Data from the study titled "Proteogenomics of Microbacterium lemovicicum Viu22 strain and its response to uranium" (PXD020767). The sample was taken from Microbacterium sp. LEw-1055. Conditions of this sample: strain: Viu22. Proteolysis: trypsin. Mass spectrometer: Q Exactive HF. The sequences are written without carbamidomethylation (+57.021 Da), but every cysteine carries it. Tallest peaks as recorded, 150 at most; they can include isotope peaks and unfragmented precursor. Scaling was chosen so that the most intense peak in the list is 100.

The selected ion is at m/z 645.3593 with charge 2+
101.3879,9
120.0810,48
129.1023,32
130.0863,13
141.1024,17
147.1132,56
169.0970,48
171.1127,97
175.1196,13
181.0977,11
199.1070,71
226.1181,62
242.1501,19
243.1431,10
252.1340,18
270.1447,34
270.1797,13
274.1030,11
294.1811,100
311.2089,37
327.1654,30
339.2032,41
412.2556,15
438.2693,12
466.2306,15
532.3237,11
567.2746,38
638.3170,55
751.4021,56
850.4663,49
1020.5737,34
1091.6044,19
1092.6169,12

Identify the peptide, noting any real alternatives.
1. TPAGLVLATGDFK (confidence 99%)

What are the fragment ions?
imm. F	120.0810
y1-18	129.1023
y1-17	130.0863
int. PA-28	141.1024
y1	147.1132
int. PA	169.0970
a2	171.1127
b2-18	181.0977
b2	199.1070
int. PAG	226.1181
a3	242.1501
b3-18	252.1340
b3	270.1447
int. GLV	270.1797
int. TGD	274.1030
y2	294.1811
b4	327.1654
int. PAGL	339.2032
int. PAGLV	438.2693
y4	466.2306
y5	567.2746
y6	638.3170
y7	751.4021
y8	850.4663
y10	1020.5737
y11	1091.6044
y11 M+1	1092.6169

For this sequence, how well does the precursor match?
m/z (calc) = 645.3586; error = +1.0 ppm.

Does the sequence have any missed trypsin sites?
Missed cleavages: none.